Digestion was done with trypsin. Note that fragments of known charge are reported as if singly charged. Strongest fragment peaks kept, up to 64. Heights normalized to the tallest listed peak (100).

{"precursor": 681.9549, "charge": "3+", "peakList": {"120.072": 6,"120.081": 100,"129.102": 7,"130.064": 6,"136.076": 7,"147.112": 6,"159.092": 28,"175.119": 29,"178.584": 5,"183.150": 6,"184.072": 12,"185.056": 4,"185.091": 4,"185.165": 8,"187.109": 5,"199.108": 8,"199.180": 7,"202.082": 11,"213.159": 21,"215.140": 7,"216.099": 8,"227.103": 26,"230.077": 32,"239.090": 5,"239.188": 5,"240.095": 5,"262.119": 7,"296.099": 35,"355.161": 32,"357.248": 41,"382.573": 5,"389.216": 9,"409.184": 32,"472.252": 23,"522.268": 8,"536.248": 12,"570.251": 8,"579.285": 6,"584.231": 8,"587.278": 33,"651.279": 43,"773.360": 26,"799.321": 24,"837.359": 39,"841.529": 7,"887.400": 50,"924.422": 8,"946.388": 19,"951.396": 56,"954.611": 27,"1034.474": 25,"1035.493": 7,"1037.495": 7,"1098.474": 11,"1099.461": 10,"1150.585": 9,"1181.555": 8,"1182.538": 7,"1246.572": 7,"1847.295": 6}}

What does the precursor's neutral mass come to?
2042.843 Da = 3 × (m/z − 1.00728).

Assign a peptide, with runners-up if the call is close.
NDPEQSQFFNWDM(+15.99)VDR [99%]

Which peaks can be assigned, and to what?
120.081 immonium F | 159.092 immonium W | 175.119 y1 | 199.108 internal PE-CO | 202.082 a2 | 216.099 internal QS | 227.103 internal PE | 230.077 b2 | 262.119 internal FN | 355.161 internal PEQ | 389.216 y3 | 409.184 internal FFN | 472.252 y4-CH4SO | 536.248 y4 | 570.251 internal PEQSQ | 584.231 b5 | 587.278 y5-CH4SO | 651.279 y5 | 773.360 y6-CH4SO | 799.321 b7 | 837.359 y6 | 887.400 y7-CH4SO | 946.388 b8 | 951.396 y7 | 1034.474 y8-CH4SO | 1098.474 y8

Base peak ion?
The ion at m/z 120.081 is immonium F, corresponding to the immonium ion of phenylalanine.

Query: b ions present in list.
b2, b5, b7 and b8.

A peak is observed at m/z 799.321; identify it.
The ion at m/z 799.321 is b7, corresponding to the first 7 residues (NDPEQSQ), charge 1+.